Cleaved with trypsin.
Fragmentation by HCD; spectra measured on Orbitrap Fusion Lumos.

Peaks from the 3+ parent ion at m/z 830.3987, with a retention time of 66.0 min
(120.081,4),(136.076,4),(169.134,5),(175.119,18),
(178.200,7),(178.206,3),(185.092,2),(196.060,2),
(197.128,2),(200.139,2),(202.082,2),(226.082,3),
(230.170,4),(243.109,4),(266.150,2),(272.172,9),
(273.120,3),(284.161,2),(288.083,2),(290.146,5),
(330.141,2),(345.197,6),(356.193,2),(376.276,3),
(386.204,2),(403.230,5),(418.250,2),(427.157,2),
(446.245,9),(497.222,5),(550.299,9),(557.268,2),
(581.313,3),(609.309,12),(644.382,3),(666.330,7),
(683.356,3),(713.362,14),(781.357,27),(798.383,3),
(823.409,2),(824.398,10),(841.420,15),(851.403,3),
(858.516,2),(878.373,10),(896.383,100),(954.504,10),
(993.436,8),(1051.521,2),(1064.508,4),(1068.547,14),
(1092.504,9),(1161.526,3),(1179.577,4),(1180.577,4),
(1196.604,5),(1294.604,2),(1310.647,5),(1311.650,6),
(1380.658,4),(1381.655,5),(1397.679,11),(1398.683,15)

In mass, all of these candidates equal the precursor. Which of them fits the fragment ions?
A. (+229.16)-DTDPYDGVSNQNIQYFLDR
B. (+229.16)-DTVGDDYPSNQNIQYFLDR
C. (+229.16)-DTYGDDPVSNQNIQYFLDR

C, namely (+229.16)-DTYGDDPVSNQNIQYFLDR.

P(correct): 99%
Fragment assignments: imm. F 120.081; imm. Y 136.076; internal PV-CO 169.134; y1 175.119; internal PV 197.128; internal SN 202.082; tag ion 230.170; internal NQ 243.109; internal PVS-H2O 266.150; y2-NH3 273.120; internal PVS 284.161; internal GDD 288.083; y2 290.146; internal SNQ 330.141; b1 345.197; internal QNI 356.193; y3-NH3 386.204; y3 403.230; a2 418.250; b2 446.245; y4 550.299; a3 581.313; b3 609.309; b4 666.330; y5 713.362; b5 781.357; y6-H2O 823.409; p-H2O 3+ 824.398; y6 841.420; b6-H2O 878.373; b6 896.383; y7 954.504; b7 993.436; y8-NH3 1051.521; a8 1064.508; y8 1068.547; b8 1092.504; b9-H2O 1161.526; y9-NH3 1179.577; y9-NH3 13C 1180.577; y9 1196.604; y10 1310.647; y10 13C 1311.650; y11-NH3 1380.658; y11-NH3 13C 1381.655; y11 1397.679; y11 13C 1398.683